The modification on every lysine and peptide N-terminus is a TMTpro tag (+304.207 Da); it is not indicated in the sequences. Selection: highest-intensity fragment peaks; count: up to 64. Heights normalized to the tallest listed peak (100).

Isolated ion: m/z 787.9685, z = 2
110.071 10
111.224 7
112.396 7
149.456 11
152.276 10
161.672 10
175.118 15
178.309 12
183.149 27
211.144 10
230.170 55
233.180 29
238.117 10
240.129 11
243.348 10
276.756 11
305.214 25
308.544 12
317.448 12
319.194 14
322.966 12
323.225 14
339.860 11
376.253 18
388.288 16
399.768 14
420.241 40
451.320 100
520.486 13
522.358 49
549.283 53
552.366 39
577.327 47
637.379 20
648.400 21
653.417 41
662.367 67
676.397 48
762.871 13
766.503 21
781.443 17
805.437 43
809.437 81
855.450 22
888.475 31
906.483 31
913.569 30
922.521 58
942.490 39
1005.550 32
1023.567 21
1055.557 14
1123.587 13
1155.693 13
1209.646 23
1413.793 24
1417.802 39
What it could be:
#1 EDLFITTK, 45%
#2 EDIFLTTK, 45%
#3 DELFITTK, 10%
Precursor neutral mass: 1573.922 Da
Peak labels, assuming the first: 451.320 [y1+], 552.366 [y2+], 653.417 [y3+], 766.503 [y4+], 913.569 [y5+], 549.283 [b2+], 662.367 [b3+], 809.437 [b4+], 922.521 [b5+], 1023.567 [b6+], 1005.550 [b6-H2O+], 781.443 [a4+], 305.214 [cleaved tag]

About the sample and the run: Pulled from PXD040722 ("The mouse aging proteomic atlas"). Material from Mus musculus was analysed. Experimental condition: strain: C57BL/6J; genotype: wild type; mixed in run: ages 6, 15, 24 and 30 months. The digestion used trypsin. Instrument of acquisition: Orbitrap Fusion Lumos.